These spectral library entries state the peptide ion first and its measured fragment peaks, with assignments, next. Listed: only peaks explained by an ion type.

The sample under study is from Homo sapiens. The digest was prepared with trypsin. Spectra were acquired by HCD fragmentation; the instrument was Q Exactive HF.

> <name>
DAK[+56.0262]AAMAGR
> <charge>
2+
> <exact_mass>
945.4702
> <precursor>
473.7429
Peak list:
88.040   4 a(1)
159.077   15 a(2)
175.120   18 y(1)
187.072   6 b(2)
228.171   10 internal AK[+56.0262]-CO
232.141   5 y(2)
256.167   6 internal AK[+56.0262]
286.151   5 y(3)-NH3
303.178   9 y(3)
327.204   5 internal AK[+56.0262]A
353.183   7 b(3)-H2O
371.193   38 b(3)
380.710   13 y(7)++
434.220   17 y(4)
442.230   3 b(4)
505.256   56 y(5)
576.294   100 y(6)
760.416   15 y(7)
Estimated probability: 90%

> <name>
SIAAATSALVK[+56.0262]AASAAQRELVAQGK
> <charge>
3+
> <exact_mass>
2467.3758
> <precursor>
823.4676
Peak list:
173.128   100 a(2)
201.123   72 b(2)
272.160   53 b(3)
343.199   17 b(4)
403.231   23 y(4)
413.241   18 internal ELVA
792.447   28 y(15)++
841.985   28 y(16)++
898.525   30 y(17)++
934.044   21 y(18)++
977.558   37 y(19)++
1028.085   44 y(20)++
1033.576   25 b(21)++
1063.603   46 y(21)++
1099.119   26 y(22)++
1134.647   49 y(23)++
1257.683   19 y(12)
1328.714   19 y(13)
1399.770   25 y(14)
1583.891   18 y(15)
Estimated probability: 90%